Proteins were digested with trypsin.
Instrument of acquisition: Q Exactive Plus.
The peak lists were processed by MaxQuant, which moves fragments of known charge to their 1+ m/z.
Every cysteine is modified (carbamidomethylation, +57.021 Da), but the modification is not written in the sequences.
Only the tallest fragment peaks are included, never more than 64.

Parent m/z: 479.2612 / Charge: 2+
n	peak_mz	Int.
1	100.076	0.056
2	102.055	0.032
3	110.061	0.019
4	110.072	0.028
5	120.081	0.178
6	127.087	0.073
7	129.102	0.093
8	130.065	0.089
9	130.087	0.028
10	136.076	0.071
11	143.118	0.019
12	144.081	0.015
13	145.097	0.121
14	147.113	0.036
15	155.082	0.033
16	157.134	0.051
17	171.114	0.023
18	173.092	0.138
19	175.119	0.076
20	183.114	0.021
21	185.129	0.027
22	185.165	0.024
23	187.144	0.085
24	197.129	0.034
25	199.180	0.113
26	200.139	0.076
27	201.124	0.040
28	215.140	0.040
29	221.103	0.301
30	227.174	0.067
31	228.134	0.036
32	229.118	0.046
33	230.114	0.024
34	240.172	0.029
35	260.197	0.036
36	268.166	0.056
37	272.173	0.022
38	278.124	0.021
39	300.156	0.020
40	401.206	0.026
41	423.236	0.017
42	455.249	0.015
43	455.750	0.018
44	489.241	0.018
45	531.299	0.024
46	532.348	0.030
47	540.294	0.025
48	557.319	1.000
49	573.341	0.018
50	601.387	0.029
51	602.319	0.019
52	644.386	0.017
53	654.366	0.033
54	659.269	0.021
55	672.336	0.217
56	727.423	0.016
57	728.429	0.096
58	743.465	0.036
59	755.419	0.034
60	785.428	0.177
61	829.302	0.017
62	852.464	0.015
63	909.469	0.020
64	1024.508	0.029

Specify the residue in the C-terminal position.
That is arginine (R).

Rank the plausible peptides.
ATIDPWVR (prob. 95%)

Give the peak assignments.
145.097: a2; 155.082: b2-H2O; 173.092: b2; 175.119: y1; 187.144: TI-CO internal; 197.129: TI-H2O internal; 201.124: ID-CO internal; 215.140: TI internal; 229.118: ID internal; 268.166: b3-H2O; 401.206: b4; 540.294: y4-NH3; 557.319: y4; 785.428: y6

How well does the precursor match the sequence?
theoretical_mz=479.2613; error=-0.1 ppm.

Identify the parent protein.
Patatin (CAZ10_22495, A0A072ZSB1), residues 169 to 176.

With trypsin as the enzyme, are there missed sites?
There are none.